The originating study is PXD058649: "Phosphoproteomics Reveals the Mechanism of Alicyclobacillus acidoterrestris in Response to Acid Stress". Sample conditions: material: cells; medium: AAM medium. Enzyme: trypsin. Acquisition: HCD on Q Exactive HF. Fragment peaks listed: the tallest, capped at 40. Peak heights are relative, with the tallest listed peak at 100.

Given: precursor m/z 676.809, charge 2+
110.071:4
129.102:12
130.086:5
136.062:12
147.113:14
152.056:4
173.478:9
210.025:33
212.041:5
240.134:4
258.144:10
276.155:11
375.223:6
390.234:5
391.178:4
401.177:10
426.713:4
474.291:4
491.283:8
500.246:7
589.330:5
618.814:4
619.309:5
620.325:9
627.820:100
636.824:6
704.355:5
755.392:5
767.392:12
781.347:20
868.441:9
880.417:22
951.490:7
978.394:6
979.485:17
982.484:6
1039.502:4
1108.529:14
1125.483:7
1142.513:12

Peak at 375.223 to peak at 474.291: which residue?
The peaks are 99.068 apart, matching valine (V) with residue mass 99.068.

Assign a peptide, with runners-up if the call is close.
REDVPS(ph)DVVEK (near certain, 99%)

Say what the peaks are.
147.113,y1
276.155,y2
375.223,y3
474.291,y4
401.177,b3
500.246,b4
978.394,b8
129.102,y1-H2O
130.086,y1-NH3
258.144,y2-H2O
755.392,y7-H3PO4
781.347,b7-H3PO4
391.178,b7-H3PO4(2+)
880.417,b8-H3PO4
979.485,b9-H3PO4
1108.529,b10-H3PO4
627.820,prec-H3PO4(2+)

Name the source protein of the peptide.
Elongation factor Ts (tsf, T0D959), residues 112 to 122.

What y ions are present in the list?
y1, y2, y3 and y4.

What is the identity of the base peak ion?
Peak at m/z 627.820, assigned prec-H3PO4(2+): the whole peptide after loss of phosphoric acid.

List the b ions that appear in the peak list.
b3, b4 and b8.